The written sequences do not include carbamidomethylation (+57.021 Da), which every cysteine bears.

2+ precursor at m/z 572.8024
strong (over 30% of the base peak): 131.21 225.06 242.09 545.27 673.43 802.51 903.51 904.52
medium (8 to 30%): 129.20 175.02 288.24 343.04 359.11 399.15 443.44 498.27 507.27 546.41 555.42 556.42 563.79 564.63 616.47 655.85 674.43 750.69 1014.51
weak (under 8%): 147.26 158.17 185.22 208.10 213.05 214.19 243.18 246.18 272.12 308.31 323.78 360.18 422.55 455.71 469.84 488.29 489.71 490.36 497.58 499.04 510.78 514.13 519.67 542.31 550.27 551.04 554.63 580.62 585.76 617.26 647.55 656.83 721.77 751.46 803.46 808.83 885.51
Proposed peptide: LQTEGAGEIAR (high, 99%)
Mods: none; Monoisotopic mass: 1143.5884 Da; Matched intensity: 60%; Cleavages seen: 9 of 10; Neutral mass: 1143.590 Da; Residues the ladder does not order: L1-Q2
Marked peaks: 175.02 is y1 +R, 246.18 is y2 +A, 359.11 is y3 +I, 488.29 is y4 +E, 545.27 is y5 +G, 616.47 is y6 +A, 673.43 is y7 +G, 802.51 is y8 +E, 903.51 is y9 +T, 242.09 is b2 +LQ, 343.04 is b3 +T, 158.17 is y1-NH3, 885.51 is y9-H2O, 443.44 is y9-H2O^2+, 1014.51 is y10-NH3, 507.27 is y10-H2O^2+, 225.06 is b2-NH3, 563.79 is precursor-H2O^2+, 360.18 is y3 isotope, 674.43 is y7 isotope, 803.46 is y8 isotope, 904.52 is y9 isotope

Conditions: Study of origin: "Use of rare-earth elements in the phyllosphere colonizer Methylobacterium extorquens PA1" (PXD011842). The sample comes from Methylorubrum extorquens PA1. The protease here was trypsin. Setup: Orbitrap Fusion, HCD. Fragment m/z values are accurate only to about 0.5.